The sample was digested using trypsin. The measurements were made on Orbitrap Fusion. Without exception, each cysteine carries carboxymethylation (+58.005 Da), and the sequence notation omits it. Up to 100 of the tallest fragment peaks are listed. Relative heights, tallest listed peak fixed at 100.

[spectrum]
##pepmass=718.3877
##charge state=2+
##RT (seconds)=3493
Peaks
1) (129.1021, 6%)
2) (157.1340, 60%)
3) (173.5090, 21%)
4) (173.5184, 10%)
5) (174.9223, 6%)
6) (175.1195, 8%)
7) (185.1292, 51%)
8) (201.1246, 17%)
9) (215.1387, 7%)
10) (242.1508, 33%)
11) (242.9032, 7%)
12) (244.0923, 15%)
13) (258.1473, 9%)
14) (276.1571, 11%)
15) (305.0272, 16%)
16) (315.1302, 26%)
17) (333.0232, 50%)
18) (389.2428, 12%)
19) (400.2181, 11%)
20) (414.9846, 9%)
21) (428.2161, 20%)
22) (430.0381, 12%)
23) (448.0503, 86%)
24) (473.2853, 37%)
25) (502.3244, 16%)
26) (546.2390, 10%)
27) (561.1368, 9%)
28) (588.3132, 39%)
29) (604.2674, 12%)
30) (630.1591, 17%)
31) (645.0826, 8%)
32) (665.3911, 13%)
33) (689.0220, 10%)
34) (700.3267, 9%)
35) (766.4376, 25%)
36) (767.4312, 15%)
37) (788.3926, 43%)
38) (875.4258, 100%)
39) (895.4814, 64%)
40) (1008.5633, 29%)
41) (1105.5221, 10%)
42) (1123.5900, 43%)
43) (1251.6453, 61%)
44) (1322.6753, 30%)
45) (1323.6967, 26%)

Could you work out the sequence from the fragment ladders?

Precursor m/z 718.3877 at 2+ works out to 1434.761 Da neutral mass.

Series: y; read from: C-terminus; start: water plus a proton (19.018):
y2 276.1571: +257.1393 = possibly E + K, or R + T (order not shown)
y3 389.2428: +113.0857 = L/I
y4 502.3244: +113.0816 = L/I
y5 665.3911: +163.0667 = Y
y6 766.4376: +101.0465 = T
y7 895.4814: +129.0438 = E
y8 1008.5633: +113.0819 = L/I
y9 1123.5900: +115.0267 = D
y ion 1251.6453: +128.0553 = possibly Q, or A + G (order not shown)
y ion 1322.6753: +71.0300 = A
Taking the last y ion from MH+ leaves 113.09 = L/I

Reading the b ions from the N-terminus, with a proton (1.007) as the start:
b2 185.1292: +184.1219 = possibly A + L/I (order not shown)
b3 242.1508: +57.0216 = G
b ion 428.2161: +186.0653 = possibly W, or A + D, or E + G (order not shown)

Across the two ladders, b 242.1508 to the complement of y 1123.5900: 71.03 = A

These singly charged ions give only part of the sequence: LAGADLETYLL[gap 257.1393]. Each L may be isoleucine.

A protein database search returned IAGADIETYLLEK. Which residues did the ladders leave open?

257.1393 = EK (calculated 257.138)
Its calculated mass is 1434.761 Da, and the precursor gives 1434.761.

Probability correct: 99%
Assignments: 895.4814 -> y(7)+, 1251.6453 -> y(11)+, 157.1340 -> a(2)+, 185.1292 -> b(2)+, 1123.5900 -> y(9)+, 242.1508 -> b(3)+, 1322.6753 -> y(12)+, 1008.5633 -> y(8)+, 315.1302 -> internal AGAD, 766.4376 -> y(6)+, 428.2161 -> b(5)+, 502.3244 -> y(4)+, 244.0923 -> internal GAD, 665.3911 -> y(5)+, 389.2428 -> y(3)+, 400.2181 -> a(5)+, 276.1571 -> y(2)+, 258.1473 -> y(2)-H2O+, 129.1021 -> y(1)-H2O+